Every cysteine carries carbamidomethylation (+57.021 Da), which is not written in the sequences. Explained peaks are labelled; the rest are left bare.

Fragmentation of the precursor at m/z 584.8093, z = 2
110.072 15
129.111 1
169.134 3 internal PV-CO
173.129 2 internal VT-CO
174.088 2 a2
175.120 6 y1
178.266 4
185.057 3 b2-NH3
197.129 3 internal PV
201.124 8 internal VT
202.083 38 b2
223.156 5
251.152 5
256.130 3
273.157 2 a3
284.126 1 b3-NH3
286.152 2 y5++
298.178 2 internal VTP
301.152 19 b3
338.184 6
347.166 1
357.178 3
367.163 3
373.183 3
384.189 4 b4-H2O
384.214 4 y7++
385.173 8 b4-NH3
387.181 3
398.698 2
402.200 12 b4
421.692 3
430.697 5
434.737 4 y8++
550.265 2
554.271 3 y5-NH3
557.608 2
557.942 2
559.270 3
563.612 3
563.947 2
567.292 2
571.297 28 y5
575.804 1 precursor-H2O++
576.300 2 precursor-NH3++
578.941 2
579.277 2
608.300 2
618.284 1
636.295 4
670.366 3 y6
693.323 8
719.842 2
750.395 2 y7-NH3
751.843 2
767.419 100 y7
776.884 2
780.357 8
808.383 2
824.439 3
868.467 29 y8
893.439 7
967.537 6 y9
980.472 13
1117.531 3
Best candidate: SNVTPVPNNAR
How sure: near certain
Mods: none
Molecular formula: C48H81N17O17
Precursor error: +3.8 ppm
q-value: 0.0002
Protein: Hypothetical conserved protein (RHE_PD00335, Q8KKR6)
Location: 2-12
Residues the ladder does not order: S1-N2, P7-A10
Another precursor seems to contribute: HLM[Oxidation]THHSLSPEEYR [z=3] - b2 251.152; y2 338.184; b5 636.295; y5 693.323; y6 780.357; y7 893.439; y8 980.472; y9 1117.531

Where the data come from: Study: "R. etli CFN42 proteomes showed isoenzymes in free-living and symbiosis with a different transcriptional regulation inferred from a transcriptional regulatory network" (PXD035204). The sample originates from Rhizobium etli CFN 42. Protease used: trypsin. Fragmentation: HCD; instrument: LTQ.